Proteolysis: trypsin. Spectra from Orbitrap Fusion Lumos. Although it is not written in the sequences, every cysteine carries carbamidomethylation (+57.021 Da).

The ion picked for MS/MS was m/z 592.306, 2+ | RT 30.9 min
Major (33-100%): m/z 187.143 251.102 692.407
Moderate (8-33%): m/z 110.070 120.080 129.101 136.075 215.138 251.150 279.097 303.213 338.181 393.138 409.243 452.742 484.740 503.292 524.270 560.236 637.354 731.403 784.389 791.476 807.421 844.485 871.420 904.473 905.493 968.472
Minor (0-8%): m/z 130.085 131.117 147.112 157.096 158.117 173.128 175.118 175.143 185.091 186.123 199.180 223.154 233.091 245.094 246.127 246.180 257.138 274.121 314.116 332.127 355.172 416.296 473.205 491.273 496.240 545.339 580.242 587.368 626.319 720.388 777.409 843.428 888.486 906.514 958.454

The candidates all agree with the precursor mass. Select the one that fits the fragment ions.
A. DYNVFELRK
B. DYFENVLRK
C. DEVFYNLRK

A fits best.

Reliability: firm, 99%
Fragment matches:
- 147.11: y1
- 303.21: y2
- 416.30: y3
- 545.34: y4
- 692.41: y5
- 791.48: y6
- 279.10: b2
- 393.14: b3
- 129.10: y1-H2O
- 130.09: y1-NH3
- 888.49: y7-NH3
- 251.10: a2
- 120.08: imm F
- 136.08: imm Y